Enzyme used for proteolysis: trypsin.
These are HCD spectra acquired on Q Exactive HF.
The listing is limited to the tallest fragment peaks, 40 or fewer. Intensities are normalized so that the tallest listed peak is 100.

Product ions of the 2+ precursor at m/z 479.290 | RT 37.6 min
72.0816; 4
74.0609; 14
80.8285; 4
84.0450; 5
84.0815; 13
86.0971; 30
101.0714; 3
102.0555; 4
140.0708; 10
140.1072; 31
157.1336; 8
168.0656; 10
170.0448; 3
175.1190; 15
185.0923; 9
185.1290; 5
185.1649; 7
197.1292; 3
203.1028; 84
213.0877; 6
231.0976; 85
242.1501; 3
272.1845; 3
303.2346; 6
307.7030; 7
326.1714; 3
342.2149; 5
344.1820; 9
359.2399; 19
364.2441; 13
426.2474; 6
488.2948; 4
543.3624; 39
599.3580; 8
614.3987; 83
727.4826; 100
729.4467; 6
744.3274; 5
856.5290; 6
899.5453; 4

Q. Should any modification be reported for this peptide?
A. Yes. To report: propionylation on K5 and propionylation on K6.

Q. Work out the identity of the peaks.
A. 175.1190 -> y(1) +R; 359.2399 -> y(2) +K(+56.03); 543.3624 -> y(3) +K(+56.03); 614.3987 -> y(4) +A; 307.7030 -> y(4)^2; 727.4826 -> y(5) +L; 364.2441 -> y(5)^2; 856.5290 -> y(6) +E; 231.0976 -> b(2) +TE; 344.1820 -> b(3) +L; 342.2149 -> y(2)-NH3; 213.0877 -> b(2)-H2O; 326.1714 -> b(3)-H2O; 74.0609 -> a(1); 203.1028 -> a(2); 157.1336 -> internal LA-CO; 185.1290 -> internal LA; 84.0450 -> imm(E-H2O); 86.0971 -> imm(L/I); 102.0555 -> imm(E)

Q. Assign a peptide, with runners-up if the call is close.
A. TELAK(+56.03)K(+56.03)R - 90%

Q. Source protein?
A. Putative RNA-binding protein Luc7-like 1 (LUC7L, Q9NQ29), residues 101 to 107.

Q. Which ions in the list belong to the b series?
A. b2 and b3.